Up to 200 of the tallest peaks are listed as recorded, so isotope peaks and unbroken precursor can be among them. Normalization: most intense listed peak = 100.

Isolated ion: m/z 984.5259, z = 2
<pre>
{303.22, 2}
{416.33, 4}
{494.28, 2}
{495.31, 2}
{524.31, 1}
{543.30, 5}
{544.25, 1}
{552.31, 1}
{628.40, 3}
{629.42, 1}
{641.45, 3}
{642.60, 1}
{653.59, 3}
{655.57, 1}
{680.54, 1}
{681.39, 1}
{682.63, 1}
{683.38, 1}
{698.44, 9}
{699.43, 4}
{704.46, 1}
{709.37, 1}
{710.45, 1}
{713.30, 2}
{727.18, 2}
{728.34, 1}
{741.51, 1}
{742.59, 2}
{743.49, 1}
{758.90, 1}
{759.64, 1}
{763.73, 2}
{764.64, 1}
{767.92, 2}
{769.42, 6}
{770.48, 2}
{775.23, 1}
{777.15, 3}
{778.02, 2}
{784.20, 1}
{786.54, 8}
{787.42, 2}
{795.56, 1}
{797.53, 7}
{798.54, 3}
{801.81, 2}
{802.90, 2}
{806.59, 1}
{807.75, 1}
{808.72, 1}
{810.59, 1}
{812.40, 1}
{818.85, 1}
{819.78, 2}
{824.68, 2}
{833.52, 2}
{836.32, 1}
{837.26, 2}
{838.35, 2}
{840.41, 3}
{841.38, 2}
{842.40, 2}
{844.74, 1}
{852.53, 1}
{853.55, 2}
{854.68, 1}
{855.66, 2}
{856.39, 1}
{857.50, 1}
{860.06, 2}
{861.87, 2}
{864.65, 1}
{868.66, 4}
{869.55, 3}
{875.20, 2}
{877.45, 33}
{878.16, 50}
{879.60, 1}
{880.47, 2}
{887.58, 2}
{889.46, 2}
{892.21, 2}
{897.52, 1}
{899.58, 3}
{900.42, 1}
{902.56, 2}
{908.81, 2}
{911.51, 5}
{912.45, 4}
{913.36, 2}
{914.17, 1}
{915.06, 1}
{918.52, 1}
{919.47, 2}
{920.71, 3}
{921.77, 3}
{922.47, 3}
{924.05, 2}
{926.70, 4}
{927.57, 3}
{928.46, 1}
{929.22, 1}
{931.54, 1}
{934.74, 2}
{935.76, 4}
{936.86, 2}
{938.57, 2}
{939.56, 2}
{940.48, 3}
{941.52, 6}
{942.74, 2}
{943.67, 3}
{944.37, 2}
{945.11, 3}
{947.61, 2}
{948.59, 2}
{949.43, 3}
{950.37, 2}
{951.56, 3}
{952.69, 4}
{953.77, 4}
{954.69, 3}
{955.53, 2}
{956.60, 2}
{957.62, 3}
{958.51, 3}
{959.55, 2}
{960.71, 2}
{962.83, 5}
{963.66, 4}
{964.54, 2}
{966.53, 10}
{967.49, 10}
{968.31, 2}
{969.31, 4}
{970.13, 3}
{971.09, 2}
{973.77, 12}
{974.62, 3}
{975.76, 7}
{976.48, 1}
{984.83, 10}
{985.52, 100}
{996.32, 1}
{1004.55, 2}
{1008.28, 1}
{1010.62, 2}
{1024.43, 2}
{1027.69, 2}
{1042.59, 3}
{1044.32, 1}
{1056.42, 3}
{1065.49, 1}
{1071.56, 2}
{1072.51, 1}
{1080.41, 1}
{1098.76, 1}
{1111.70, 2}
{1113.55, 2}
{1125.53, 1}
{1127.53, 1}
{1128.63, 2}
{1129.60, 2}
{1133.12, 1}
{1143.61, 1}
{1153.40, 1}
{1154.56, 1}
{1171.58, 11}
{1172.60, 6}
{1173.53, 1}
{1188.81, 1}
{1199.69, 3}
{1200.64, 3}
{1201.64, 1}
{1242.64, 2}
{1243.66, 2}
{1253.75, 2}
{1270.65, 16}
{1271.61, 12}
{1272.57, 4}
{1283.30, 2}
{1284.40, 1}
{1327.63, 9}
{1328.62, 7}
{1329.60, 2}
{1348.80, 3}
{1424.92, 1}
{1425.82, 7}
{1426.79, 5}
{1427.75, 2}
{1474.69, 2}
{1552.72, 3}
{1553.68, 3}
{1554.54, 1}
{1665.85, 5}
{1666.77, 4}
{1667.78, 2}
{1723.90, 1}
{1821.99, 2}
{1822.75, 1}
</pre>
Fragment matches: 303.22 y3, 416.33 y4, 543.30 b5, 544.25 b5 isotope, 641.45 y6, 642.60 y6 isotope, 681.39 y7-NH3, 698.44 y7, 699.43 y7 isotope, 769.42 b7, 770.48 b7 isotope, 797.53 y8, 798.54 y8 isotope, 840.41 b8, 877.45 y17++, 911.51 b18++, 926.70 y9, 941.52 b9, 975.76 prec-H2O++, 1010.62 y10-NH3, 1027.69 y10, 1042.59 b10, 1128.63 y11, 1129.60 y11 isotope, 1154.56 b11-NH3, 1171.58 b11, 1172.60 b11 isotope, 1199.69 y12, 1200.64 y12 isotope, 1270.65 b12, 1271.61 b12 isotope, 1327.63 b13, 1328.62 b13 isotope, 1425.82 y14, 1426.79 y14 isotope, 1552.72 b15, 1553.68 b15 isotope, 1665.85 b16, 1666.77 b16 isotope, 1821.99 b18
Assignment: VDATRPEATTEVGPQIGVK
ID confidence: almost certain, 99%
Competing matches: nothing close
Modified residues: none
Chemical formula: C84H142N24O30
Calculated mass: 1967.0324 Da
Mass error: +2.5 ppm
Explained intensity: 30%
Bonds covered: 12 of 18
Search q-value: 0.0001
Species: Homo sapiens
Precursor neutral mass: 1967.037 Da

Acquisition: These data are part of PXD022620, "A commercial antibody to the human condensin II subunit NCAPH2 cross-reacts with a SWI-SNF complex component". Sample species: Homo sapiens. Sample details: extract: on-bead tryptic digest of immunoprecipitate; method: Orbitrap Fusion Lumos, 50 cm C18 column. Proteins were proteolysed with trypsin. Dissociation method: CID. Expect fragment mass errors of up to 0.5 m/z.